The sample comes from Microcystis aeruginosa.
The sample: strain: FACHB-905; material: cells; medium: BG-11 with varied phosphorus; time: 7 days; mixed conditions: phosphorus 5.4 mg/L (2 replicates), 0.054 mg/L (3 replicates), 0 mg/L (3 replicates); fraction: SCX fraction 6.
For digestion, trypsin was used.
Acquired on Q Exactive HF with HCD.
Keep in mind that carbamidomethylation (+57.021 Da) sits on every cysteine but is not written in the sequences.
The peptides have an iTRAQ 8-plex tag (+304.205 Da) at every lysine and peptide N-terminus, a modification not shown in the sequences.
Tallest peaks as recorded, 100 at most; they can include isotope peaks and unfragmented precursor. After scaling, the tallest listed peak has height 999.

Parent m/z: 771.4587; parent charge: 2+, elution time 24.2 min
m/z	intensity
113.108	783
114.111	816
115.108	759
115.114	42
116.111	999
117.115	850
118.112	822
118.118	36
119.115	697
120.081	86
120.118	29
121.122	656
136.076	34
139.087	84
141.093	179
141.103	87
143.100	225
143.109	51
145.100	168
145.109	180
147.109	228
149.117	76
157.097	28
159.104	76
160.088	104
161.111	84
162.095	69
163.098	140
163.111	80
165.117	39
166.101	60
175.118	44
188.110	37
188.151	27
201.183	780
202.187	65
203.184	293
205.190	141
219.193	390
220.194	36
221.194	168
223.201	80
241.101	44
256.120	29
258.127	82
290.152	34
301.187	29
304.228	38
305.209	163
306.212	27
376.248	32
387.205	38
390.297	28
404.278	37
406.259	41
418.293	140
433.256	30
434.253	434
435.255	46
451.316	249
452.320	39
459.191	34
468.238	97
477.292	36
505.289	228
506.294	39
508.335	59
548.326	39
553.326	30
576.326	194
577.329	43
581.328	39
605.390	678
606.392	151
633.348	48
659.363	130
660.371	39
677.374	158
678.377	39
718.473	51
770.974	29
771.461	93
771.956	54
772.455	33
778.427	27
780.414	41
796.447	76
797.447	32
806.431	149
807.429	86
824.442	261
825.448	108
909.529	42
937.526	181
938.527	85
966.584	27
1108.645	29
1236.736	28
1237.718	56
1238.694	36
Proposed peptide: EAATFIPGK
Conf.: 99%
PTMs: only the fixed ones; Molecular formula: C57[13C]14H116N16[15N]2O19; Calculated mass: 1540.9075 Da; Mass error: -3.0 ppm; Matched intensity: 67%; Source protein: Photosystem II extrinsic protein O (psbO, B0JTE4); Precursor neutral mass: 1540.903 Da; Residues the ladder does not order: none
Peak identities: tag reporter 113.108, tag reporter 114.111, tag reporter 115.108, tag reporter 115.114, tag reporter 116.111, tag reporter 117.115, tag reporter 118.112, tag reporter 118.118, tag reporter 119.115, tag reporter 120.118, tag reporter 121.122, whole tag 305.209, whole tag isotope 306.212, a1 406.259, b1 434.253, b1 isotope 435.255, y1 451.316, y1 isotope 452.320, a2 477.292, b2 505.289, b2 isotope 506.294, y2 508.335, a3 548.326, b3 576.326, b3 isotope 577.329, y3 605.390, y3 isotope 606.392, b4-H2O 659.363, b4-H2O isotope 660.371, b4 677.374, b4 isotope 678.377, y4 718.473, parent 2+ 771.461, parent 2+ isotope 771.956, parent 2+ 2nd isotope 772.455, a5 796.447, a5 isotope 797.447, b5-H2O 806.431, b5-H2O isotope 807.429, b5 824.442, b5 isotope 825.448, a6 909.529, b6 937.526, b6 isotope 938.527, y6 966.584